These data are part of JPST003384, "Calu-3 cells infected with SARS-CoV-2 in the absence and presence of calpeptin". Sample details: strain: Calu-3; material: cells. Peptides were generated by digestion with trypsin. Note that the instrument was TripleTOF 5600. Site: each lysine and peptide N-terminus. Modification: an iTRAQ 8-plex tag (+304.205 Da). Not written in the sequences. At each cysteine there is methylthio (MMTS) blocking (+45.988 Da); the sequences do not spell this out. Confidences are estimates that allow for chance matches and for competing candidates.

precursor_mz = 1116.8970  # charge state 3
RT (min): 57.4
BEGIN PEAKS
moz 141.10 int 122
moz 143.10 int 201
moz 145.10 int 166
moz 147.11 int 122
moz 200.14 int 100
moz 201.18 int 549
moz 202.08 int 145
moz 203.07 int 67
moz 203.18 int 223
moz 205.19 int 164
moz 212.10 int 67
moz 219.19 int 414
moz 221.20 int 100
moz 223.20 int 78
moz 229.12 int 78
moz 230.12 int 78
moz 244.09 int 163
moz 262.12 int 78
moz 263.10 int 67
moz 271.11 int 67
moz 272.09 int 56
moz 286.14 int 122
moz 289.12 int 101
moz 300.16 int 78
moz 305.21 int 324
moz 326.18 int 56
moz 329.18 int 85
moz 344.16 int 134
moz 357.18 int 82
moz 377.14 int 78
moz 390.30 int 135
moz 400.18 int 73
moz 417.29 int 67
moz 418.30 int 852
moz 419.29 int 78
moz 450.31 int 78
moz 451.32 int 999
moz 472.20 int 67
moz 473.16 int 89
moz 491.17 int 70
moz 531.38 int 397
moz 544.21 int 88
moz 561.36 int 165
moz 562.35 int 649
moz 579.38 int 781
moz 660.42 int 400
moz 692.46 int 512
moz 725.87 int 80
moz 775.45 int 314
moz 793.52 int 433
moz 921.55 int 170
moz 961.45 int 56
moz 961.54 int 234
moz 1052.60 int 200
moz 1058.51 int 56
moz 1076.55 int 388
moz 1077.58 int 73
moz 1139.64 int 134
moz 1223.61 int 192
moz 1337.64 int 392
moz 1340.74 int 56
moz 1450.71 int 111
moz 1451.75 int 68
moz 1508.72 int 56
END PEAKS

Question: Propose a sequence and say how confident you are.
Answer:
1. LLEDGEDFNLGDALDSSNSMQTIQK (0.99)

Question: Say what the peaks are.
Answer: {"451.32": "y1", "418.30": "b1", "579.38": "y2", "562.35": "y2-NH3", "692.46": "y3", "793.52": "y4", "660.42": "b3", "531.38": "b2", "1337.64": "b9", "1076.55": "b7", "775.45": "b4", "1052.60": "y6", "1223.61": "b8", "921.55": "y5", "244.09": "int(GDA)", "202.08": "int(SN)", "390.30": "a1", "1139.64": "y7", "357.18": "int(LGDA)", "262.12": "int(FN)", "377.14": "int(DFN)", "400.18": "int(NLGD)", "203.07": "int(DS)", "263.10": "int(DF)", "1058.51": "b7-H2O"}

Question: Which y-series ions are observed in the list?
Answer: y1, y2, y3, y4, y5, y6 and y7.